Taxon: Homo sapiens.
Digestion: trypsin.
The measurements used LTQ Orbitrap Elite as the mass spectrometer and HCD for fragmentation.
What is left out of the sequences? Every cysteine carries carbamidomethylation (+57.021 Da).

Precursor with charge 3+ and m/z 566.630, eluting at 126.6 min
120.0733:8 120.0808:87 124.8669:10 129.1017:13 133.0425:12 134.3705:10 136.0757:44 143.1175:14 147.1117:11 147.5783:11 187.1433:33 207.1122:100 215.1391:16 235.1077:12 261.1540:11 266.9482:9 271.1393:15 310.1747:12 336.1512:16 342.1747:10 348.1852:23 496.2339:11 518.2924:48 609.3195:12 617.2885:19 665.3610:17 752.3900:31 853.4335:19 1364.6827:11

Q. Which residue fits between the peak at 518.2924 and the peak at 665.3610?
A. Subtraction gives 147.0686, which matches the residue mass of phenylalanine (F) (147.0684).

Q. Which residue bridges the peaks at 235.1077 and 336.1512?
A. Gap: 101.0435 | Match: threonine (T) | Residue mass: 101.0477

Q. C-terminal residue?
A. Lysine [K].

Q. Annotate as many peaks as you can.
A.
147.1117 y1
261.1540 y2
348.1852 y3
518.2924 y5
665.3610 y6
752.3900 y7
853.4335 y8
235.1077 b2
336.1512 b3
129.1017 y1-H2O
617.2885 b6-H2O
207.1122 a2
187.1433 int. TI-CO
215.1391 int. TI
120.0808 imm(F)

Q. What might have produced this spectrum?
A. SFTIEGPLTSFGLSNK
Confidence: confident

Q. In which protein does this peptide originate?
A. Apolipoprotein B-100 (APOB, P04114), residues 2947 to 2962.